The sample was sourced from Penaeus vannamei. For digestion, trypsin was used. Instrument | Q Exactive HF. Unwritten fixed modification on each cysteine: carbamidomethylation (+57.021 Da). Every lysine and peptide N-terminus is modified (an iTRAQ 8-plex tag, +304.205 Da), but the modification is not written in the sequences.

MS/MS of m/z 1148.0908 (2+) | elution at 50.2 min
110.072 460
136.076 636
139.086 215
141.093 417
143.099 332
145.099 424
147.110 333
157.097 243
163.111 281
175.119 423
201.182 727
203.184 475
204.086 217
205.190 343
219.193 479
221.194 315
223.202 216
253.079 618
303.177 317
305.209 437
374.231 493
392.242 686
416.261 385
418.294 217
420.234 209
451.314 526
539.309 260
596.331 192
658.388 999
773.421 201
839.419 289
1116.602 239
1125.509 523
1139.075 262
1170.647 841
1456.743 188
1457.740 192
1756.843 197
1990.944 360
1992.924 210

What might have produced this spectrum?
1. SFGGGEGGGDGVLQDLEIAGR [strong]

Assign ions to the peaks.
y_1 = 175.119 | y_3 = 303.177 | b_1 = 392.242 | y_4 = 416.261 | b_2 = 539.309 | b_3 = 596.331 | y_6 = 658.388 | y_7 = 773.421 | b_6 = 839.419 | b_10 = 1125.509 | parent-18^2 = 1139.075 | y_11 = 1170.647 | y_15 = 1456.743 | y_15 M+1 = 1457.740 | y_19 = 1756.843

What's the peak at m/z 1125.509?
The ion b_10 accounts for m/z 1125.509: the first 10 residues (SFGGGEGGGD), charge 1+.

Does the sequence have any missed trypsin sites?
No, none.

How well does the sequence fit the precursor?
The theoretical m/z is 1148.0796, which gives an error of +9.8 ppm.